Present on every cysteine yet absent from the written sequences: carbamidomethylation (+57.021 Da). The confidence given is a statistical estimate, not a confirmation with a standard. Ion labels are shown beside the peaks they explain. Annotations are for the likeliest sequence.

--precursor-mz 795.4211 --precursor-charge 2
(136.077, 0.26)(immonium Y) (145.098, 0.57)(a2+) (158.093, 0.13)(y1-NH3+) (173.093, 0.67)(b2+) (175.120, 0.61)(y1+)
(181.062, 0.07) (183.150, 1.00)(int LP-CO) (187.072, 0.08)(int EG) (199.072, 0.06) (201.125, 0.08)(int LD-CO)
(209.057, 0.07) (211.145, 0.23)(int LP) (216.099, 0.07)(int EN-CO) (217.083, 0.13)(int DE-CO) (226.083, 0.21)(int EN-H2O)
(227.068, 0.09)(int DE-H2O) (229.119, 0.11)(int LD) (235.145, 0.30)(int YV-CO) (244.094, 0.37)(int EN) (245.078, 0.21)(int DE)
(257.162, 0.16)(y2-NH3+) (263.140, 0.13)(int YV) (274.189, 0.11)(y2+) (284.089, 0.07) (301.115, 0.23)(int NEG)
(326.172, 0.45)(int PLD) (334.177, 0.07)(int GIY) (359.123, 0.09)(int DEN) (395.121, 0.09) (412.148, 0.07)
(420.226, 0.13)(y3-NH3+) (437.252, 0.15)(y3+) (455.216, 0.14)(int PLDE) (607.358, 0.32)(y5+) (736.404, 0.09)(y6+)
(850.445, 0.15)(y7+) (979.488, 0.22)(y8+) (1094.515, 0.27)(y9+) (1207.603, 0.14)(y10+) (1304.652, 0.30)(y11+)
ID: TALPLDENEGIYVR
Probability correct: 0.50
Next best: TAIPLDENEGIYVR, probability 0.50
Mass alone cannot separate the I and L versions.
Neutral mass: 1588.828 Da

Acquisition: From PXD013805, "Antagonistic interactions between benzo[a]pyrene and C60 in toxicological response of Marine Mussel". Species: Mytilus galloprovincialis. Marine mussels were exposed for 3 days to benzo[a]pyrene, fullerene (nC60) or mixtures of benzo[a]pyrene with 1 mg/L nC60, against a DMSO vehicle control, to study the interaction of the two contaminants. Label-free shotgun proteomics of digestive gland tissue (3 pooled mussels per replicate) was used alongside DNA damage biomarkers and chemical uptake measurements. Conditions of this sample: material: digestive gland. Protein cleavage by trypsin. Acquisition instrument: LTQ Orbitrap Velos.